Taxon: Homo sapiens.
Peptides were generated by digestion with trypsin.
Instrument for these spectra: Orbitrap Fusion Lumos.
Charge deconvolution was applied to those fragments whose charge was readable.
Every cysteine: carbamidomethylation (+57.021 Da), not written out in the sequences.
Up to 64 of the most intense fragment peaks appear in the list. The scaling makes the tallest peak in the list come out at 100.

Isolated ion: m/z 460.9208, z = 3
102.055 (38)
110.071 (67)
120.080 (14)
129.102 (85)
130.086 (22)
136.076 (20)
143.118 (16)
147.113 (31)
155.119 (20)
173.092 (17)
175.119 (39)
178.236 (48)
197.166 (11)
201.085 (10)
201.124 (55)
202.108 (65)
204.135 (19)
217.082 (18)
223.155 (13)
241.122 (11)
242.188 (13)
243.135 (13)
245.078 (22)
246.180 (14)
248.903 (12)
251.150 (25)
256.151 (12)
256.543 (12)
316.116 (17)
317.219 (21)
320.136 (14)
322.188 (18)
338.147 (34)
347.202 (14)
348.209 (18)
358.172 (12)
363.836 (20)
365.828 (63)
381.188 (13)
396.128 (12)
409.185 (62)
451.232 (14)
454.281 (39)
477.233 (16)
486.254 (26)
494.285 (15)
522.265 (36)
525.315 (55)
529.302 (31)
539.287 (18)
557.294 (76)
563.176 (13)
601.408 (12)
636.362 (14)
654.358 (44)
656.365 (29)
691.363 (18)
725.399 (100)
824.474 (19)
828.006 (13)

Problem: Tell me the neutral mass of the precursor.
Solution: Take the m/z, subtract 1.00728, multiply what remains by 3, and you get 1379.741 Da.

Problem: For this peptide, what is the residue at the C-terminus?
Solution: Lysine, i.e. K.

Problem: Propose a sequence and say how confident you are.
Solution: KLDEAVAEAHLGK
Reliability: near certain

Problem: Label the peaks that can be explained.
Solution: 725.399 [y7]; 129.102 [y1-H2O]; 557.294 [b5]; 110.071 [imm H]; 409.185 [int AEAH]; 525.315 [y5]; 654.358 [y6]; 454.281 [y4]; 102.055 [imm E]; 338.147 [int EAH]; 529.302 [a5]; 147.113 [y1]; 656.365 [b6]; 486.254 [b4]; 130.086 [y1-NH3]; 317.219 [y3]; 824.474 [y8]; 204.135 [y2]; 322.188 [int AHL]; 539.287 [b5-H2O]; 316.116 [int DEA]; 320.136 [int EAH-H2O]; 451.232 [int EAHL]; 242.188 [b2]

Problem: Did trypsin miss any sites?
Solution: After K1; 1 in total.